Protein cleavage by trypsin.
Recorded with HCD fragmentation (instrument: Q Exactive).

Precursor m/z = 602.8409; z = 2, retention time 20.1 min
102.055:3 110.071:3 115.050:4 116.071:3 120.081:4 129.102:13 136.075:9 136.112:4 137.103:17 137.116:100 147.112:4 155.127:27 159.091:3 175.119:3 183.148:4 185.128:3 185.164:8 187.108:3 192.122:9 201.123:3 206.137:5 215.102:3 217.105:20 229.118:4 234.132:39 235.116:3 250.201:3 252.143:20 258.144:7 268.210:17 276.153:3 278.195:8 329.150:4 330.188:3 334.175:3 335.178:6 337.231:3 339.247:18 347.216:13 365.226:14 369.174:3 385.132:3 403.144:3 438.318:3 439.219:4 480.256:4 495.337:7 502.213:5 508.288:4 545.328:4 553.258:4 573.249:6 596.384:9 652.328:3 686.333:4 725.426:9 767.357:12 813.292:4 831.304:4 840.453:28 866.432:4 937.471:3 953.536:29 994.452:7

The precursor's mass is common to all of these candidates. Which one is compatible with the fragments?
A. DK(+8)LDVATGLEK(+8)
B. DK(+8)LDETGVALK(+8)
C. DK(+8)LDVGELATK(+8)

B: DK(+8)LDETGVALK(+8).

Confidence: secure
Explained peaks: {"immonium E": 102.06, "y1-H2O": 137.12, "y1": 155.13, "AL internal": 185.13, "LD-CO internal": 201.12, "LD internal": 229.12, "b2-H2O": 234.13, "b2-NH3": 235.12, "y2-H2O": 250.20, "b2": 252.14, "TGV internal": 258.14, "y2": 268.21, "a3": 337.23, "y3": 339.25, "b3-H2O": 347.22, "b3": 365.23, "DETG internal": 403.14, "y4": 438.32, "b4": 480.26, "y5": 495.34, "y10(2+)": 545.33, "y6": 596.38, "y7": 725.43, "b7": 767.36, "y8": 840.45, "b8": 866.43, "b9": 937.47, "y9": 953.54}